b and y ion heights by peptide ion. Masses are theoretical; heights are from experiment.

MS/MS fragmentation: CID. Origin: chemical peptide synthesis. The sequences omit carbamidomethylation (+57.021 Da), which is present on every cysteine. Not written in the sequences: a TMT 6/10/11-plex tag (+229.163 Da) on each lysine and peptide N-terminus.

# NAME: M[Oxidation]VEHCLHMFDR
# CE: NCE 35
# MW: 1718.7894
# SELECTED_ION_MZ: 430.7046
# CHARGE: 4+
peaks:
175.119 | 217 (y1)
284.631 | 304 (y4++)
290.146 | 87 (y2)
353.160 | 87 (y5++)
371.691 | 130 (b4++)
372.501 | 348 (y8+++)
377.206 | 130 (b1)
384.855 | 565 (b7+++)
409.703 | 87 (y6++)
415.515 | 478 (y9+++)
437.214 | 609 (y3)
448.538 | 87 (y10+++)
451.707 | 130 (b5++)
476.274 | 261 (b2)
477.558 | 87 (b9+++)
489.718 | 391 (y7++)
508.249 | 217 (b6++)
515.900 | 435 (b10+++)
558.247 | 826 (y8++)
568.255 | 478 (y4)
576.778 | 1000 (b7++)
605.317 | 130 (b3)
622.769 | 87 (y9++)
642.298 | 43 (b8++)
705.314 | 43 (y5)

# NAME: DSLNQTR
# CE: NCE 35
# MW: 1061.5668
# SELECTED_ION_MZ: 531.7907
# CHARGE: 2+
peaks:
175.119 | 190 (y1)
259.638 | 130 (y4++)
276.167 | 80 (y2)
345.197 | 630 (b1)
359.696 | 10 (y6++)
404.225 | 150 (y3)
432.229 | 260 (b2)
545.313 | 390 (b3)
631.352 | 170 (y5)
659.356 | 480 (b4)
718.384 | 1000 (y6)
787.415 | 530 (b5)
888.462 | 340 (b6)

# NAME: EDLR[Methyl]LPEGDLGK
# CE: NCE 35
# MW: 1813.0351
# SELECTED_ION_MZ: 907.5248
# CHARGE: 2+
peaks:
359.213 | 10 (b1)
376.276 | 30 (y1)
433.297 | 40 (y2)
472.766 | 20 (y7++)
474.240 | 120 (b2)
546.381 | 380 (y3)
587.324 | 20 (b3)
614.367 | 20 (y9++)
634.838 | 70 (b9++)
661.408 | 30 (y4)
670.909 | 1000 (y10++)
718.430 | 120 (y5)
719.891 | 60 (b11++)
728.422 | 120 (y11++)
757.441 | 40 (b4)
847.472 | 10 (y6)
870.525 | 210 (b5)
944.525 | 130 (y7)
1057.609 | 70 (y8)
1096.620 | 120 (b7)
1153.641 | 10 (b8)
1268.668 | 350 (b9)
1340.810 | 100 (y10)
1381.752 | 20 (b10)
1438.774 | 20 (b11)
1455.837 | 10 (y11)

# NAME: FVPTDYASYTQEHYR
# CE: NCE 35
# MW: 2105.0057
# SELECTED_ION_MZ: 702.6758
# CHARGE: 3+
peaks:
302.646 | 11 (y4++)
338.182 | 170 (y2)
366.675 | 23 (y5++)
377.239 | 102 (b1)
417.199 | 80 (y6++)
475.241 | 250 (y3)
476.307 | 443 (b2)
498.730 | 239 (y7++)
542.246 | 318 (y8++)
573.360 | 80 (b3)
577.765 | 148 (y9++)
604.284 | 273 (y4)
659.297 | 375 (y10++)
674.407 | 250 (b4)
716.810 | 45 (y11++)
732.342 | 364 (y5)
767.334 | 125 (y12++)
789.434 | 1000 (b5)
815.860 | 57 (y13++)
833.390 | 545 (y6)
865.394 | 80 (y14++)
884.923 | 307 (b13++)
952.498 | 205 (b6)
966.454 | 227 (b14++)
996.453 | 227 (y7)
1023.535 | 205 (b7)
1083.485 | 330 (y8)
1110.567 | 136 (b8)
1154.522 | 45 (y9)
1273.630 | 34 (b9)

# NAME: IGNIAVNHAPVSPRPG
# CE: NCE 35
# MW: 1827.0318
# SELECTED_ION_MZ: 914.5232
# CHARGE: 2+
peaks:
329.193 | 20 (y3)
343.254 | 90 (b1)
400.276 | 70 (b2)
426.246 | 100 (y4)
513.278 | 130 (y5)
514.319 | 340 (b3)
516.273 | 20 (y10++)
524.809 | 40 (b8++)
560.327 | 80 (b9++)
601.325 | 10 (y12++)
608.854 | 30 (b10++)
612.346 | 30 (y6)
627.403 | 340 (b4)
657.867 | 30 (y13++)
658.388 | 20 (b11++)
698.440 | 510 (b5)
701.904 | 30 (b12++)
709.399 | 1000 (y7)
714.889 | 40 (y14++)
743.400 | 90 (y15++)
750.430 | 20 (b13++)
780.436 | 430 (y8)
797.508 | 370 (b6)
828.481 | 320 (b14++)
877.007 | 180 (b15++)
917.495 | 20 (y9)
1031.538 | 480 (y10)
1048.610 | 440 (b8)
1119.647 | 650 (b9)
1130.607 | 260 (y11)
1201.644 | 440 (y12)
1216.700 | 20 (b10)
1314.728 | 110 (y13)
1315.768 | 170 (b11)
1402.800 | 50 (b12)
1428.771 | 60 (y14)
1485.792 | 250 (y15)
1655.954 | 30 (b14)